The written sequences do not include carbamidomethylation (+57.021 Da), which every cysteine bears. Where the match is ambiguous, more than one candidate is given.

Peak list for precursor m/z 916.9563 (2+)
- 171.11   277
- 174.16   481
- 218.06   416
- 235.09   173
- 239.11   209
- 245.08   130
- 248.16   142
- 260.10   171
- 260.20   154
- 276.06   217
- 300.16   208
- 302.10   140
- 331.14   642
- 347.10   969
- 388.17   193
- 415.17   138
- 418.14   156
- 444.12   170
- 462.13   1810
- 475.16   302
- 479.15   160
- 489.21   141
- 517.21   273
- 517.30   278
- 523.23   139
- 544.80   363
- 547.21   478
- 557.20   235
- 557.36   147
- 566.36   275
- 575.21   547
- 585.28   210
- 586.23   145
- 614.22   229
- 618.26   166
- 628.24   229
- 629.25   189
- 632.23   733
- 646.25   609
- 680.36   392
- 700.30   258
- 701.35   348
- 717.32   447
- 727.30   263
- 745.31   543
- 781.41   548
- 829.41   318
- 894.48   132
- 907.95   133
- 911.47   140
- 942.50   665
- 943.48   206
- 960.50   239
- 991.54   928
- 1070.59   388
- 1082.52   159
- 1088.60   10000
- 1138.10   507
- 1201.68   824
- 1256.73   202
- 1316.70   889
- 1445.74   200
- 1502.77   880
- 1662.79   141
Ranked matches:
1. AVCGEDLPPLTYEQLK - very high, 99%
PTMs: only the fixed ones
Mass error: -2.5 ppm
Matched intensity: 74%
Cleavages seen: 11 of 15
Order taken from the database: A1-V2, P9-L10, E13-Q14, L15-K16
Peak labels:
* 1088.60 = y9
* 462.13 = internal-CGED
* 347.10 = internal-CGE
* 991.54 = y8
* 1316.70 = y11
* 1502.77 = y13
* 1201.68 = y10
* 632.23 = b6
* 331.14 = b3
* 781.41 = y6
* 745.31 = b7
* 717.32 = a7
* 218.06 = internal-CG
* 680.36 = y5
* 1070.59 = y9-H2O
* 544.80 = y9++
* 701.35 = internal-PPLTYE
* 517.30 = y4
* 171.11 = b2
* 517.21 = b5
* 727.30 = b7-H2O
* 614.22 = b6-H2O
* 1445.74 = y12
* 388.17 = b4
* 260.10 = internal-VC
* 260.20 = y2
* 1662.79 = y14
* 489.21 = a5
* 302.10 = internal-GED
* 907.95 = prec-H2O++
* 245.08 = internal-ED

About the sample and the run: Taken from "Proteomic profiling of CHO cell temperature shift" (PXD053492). This one is from Cricetulus griseus. Conditions of this sample: strain: CHO-K1 (monoclonal antibody producing); material: cells; medium: SFM-II; treatment: temperature shift to 31 °C. Proteins were subjected to digestion with trypsin. Instrument: Orbitrap Eclipse, HCD.